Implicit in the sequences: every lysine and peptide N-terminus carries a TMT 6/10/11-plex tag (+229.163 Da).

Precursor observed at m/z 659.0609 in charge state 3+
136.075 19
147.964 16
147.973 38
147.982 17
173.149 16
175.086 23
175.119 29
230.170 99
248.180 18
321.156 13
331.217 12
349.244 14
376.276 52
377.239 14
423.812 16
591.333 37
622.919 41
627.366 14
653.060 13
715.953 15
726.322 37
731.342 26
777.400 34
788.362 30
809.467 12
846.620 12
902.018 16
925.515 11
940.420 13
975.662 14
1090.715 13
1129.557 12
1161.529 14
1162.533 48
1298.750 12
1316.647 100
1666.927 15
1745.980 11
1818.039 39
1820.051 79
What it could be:
* EGEADGIVELKK (confident)
PTMs: only the fixed ones | Elemental formula: C79[13C]12H154N17[15N]3O27 | Bond coverage: 6 of 11 | Species: Canis lupus | Observed mass: 1974.161 Da | Residues whose order the peaks leave open: E1-E3, A4-D5, I7-V8, L10-K11
Ion assignments: tag ion at 230.17 | a1 at 331.22 | y1 at 376.28 | y3^2 at 423.81 | y7^2 at 622.92 | prec-H2O^3 at 653.06 | y9^2 at 715.95 | b5 at 731.34 | b6 at 788.36 | y3 at 846.62 | y4 at 975.66 | b9 at 1129.56

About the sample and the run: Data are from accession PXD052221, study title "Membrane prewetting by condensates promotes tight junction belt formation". Sample organism: Canis lupus familiaris. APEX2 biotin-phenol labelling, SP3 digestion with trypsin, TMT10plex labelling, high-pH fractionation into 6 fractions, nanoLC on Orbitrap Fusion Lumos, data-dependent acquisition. Digestion enzyme: trypsin. Instrument = Orbitrap Fusion Lumos.